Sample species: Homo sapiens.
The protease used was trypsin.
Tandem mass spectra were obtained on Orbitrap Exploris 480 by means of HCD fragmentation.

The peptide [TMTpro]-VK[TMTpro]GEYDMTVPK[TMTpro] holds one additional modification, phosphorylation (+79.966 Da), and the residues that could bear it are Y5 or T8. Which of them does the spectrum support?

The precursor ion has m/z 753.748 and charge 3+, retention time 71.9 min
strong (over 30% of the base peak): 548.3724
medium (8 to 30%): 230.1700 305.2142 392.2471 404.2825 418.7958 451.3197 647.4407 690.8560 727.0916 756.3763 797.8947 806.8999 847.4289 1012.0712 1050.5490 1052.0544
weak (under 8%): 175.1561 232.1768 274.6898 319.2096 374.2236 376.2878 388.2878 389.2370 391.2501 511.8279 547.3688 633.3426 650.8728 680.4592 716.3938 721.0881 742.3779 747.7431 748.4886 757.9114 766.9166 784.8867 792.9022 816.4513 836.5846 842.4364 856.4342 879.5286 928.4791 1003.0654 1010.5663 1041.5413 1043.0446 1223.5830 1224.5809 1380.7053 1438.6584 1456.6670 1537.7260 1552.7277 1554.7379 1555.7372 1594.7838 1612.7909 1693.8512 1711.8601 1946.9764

The peptide is [TMTpro]-VK[TMTpro]GEY[Phospho]DMTVPK[TMTpro], with the modification on Y5. Y5, not T8, is consistent with b6^2 at 690.8560, b7^2 at 756.3763 and y5 at 879.5286.

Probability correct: 99%
Labelled peaks:
451.32,y1
548.37,y2
274.69,y2^2
647.44,y3
748.49,y4
879.53,y5
928.48,y10^2
404.28,b1
836.58,b2
418.80,b2^2
511.83,b4^2
633.34,b5^2
1380.71,b6
690.86,b6^2
756.38,b7^2
1612.79,b8
806.90,b8^2
1711.86,b9
856.43,b9^2
1594.78,b8-18
797.89,b8-18^2
1693.85,b9-18
847.43,b9-18^2
376.29,a1
721.09,precursor-98^3
747.74,precursor-18^3
305.21,intact tag